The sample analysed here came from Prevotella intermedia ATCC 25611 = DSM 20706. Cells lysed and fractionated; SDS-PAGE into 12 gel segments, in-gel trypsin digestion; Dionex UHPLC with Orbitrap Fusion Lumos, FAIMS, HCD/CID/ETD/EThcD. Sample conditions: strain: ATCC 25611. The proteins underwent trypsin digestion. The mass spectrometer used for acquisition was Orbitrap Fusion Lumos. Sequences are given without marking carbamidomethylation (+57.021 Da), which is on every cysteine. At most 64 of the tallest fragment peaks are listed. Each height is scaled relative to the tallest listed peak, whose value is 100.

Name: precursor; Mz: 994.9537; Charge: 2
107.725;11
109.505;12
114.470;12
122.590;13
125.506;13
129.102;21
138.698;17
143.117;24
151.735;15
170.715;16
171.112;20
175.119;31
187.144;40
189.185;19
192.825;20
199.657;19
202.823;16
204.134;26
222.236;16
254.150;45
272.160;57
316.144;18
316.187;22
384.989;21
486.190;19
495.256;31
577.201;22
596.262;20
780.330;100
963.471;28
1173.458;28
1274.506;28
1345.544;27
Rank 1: GITITSAATTCNW[Oxidation]NYDGK (0.40)
Identified fragments:
204.134	y2+
596.262	y5+
1173.458	y9+
1274.506	y10+
1345.544	y11+
171.112	b2+
272.160	b3+
129.102	y1-H2O+
780.330	y6-H2O+
254.150	b3-H2O+
143.117	a2+
316.187	TIT internal